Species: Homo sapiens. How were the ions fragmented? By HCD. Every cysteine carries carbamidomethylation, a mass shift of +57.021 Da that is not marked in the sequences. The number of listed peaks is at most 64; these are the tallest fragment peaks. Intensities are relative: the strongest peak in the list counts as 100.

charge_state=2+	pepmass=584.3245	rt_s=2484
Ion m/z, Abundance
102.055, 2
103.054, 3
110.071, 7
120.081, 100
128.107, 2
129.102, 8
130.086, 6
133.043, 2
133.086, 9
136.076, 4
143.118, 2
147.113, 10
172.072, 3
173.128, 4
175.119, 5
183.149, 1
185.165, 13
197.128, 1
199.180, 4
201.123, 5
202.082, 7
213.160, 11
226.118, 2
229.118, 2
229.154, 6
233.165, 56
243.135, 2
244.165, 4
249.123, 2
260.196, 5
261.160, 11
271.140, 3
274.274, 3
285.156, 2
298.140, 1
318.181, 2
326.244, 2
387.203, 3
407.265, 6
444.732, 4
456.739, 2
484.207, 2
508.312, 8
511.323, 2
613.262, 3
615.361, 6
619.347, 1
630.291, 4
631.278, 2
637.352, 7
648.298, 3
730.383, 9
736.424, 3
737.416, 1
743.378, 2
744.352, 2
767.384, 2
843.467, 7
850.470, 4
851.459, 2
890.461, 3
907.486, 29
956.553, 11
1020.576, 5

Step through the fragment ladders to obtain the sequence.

In neutral form, the 2+ precursor at m/z 584.3245 has a mass of 1166.634 Da.

Here is the y series, read from the C-terminus and starting from water plus a proton (19.018):
y1 147.113: +128.095 = K
y2 260.196: +113.083 = L/I
y3 407.265: +147.069 = F
y4 508.312: +101.047 = T
y5 637.352: +129.040 = E
y6 736.424: +99.072 = V
y7 850.470: +114.046 = N
y8 907.486: +57.016 = G
y9 1020.576: +113.090 = L/I
Last y ion to MH+: 147.07 = F

Series: b; read from: N-terminus; start: a proton (1.007):
b2 261.160: +260.153 = tentatively F + L/I, order unknown
b3 318.181: +57.021 = G

Peptide: FLGNVETFIK | calculated mass: 1166.634 Da. The masses do not tell L from I, so that choice is not read from the ladders.

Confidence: almost certain, 99%
Peaks accounted for: 120.08 [immonium F], 233.17 [a2+], 907.49 [y8+], 261.16 [b2+], 147.11 [y1+], 508.31 [y4+], 129.10 [y1-H2O+], 637.35 [y5+], 130.09 [y1-NH3+], 407.27 [y3+], 260.20 [y2+], 1020.58 [y9+], 201.12 [int(VE-CO)], 850.47 [y7+], 736.42 [y6+], 172.07 [int(GN)], 271.14 [int(GNV)], 890.46 [y8-NH3+], 229.12 [int(VE)], 743.38 [b7-H2O+], 249.12 [int(TF)], 318.18 [b3+], 102.06 [immonium E], 285.16 [int(LGN)], 744.35 [b7-NH3+], 619.35 [y5-H2O+]
Likely also present: LVLLDNLNVR (2+, m/z 584.86): 175.12 [y1+], 213.16 [b2+], 326.24 [b3+], 615.36 [y5+], 730.38 [y6+], 843.47 [y7+], 956.55 [y8+]